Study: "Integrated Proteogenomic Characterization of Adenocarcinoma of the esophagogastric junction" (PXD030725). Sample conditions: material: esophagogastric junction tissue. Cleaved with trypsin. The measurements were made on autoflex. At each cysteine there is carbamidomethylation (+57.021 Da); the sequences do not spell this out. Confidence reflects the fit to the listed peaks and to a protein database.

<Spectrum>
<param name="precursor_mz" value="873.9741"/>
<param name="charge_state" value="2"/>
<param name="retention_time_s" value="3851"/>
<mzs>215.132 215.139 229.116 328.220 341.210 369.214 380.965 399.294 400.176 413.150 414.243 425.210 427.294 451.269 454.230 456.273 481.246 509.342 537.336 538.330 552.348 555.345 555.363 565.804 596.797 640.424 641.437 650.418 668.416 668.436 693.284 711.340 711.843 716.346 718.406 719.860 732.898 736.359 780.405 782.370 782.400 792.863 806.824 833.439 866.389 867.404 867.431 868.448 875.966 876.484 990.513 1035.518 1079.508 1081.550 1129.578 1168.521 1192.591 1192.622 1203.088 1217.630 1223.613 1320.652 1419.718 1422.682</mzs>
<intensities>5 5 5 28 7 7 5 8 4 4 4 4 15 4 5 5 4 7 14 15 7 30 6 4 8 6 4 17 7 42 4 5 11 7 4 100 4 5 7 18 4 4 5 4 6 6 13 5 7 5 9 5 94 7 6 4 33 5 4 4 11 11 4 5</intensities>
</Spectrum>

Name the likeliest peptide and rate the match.
TLLVQLPDSNYNTLR - near certain, 99%

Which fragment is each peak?
215.14 (b2) | 328.22 (b3) | 399.29 (a4) | 425.21 (y7-H2O++) | 427.29 (b4) | 454.23 (int QLPD) | 537.34 (b5-H2O) | 538.33 (b5-NH3) | 555.35 (b5) | 596.80 (y10++) | 650.42 (b6-H2O) | 668.44 (b6) | 780.41 (y6) | 867.43 (y7) | 1079.51 (y9) | 1192.59 (y10) | 1320.65 (y11) | 1419.72 (y12)

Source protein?
GEM-interacting protein (GMIP, Q9P107), residues 673 to 687.

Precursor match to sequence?
The m/z calculates to 873.9729, so the error is +1.4 ppm.

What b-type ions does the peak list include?
b2, b3, b4, b5 and b6.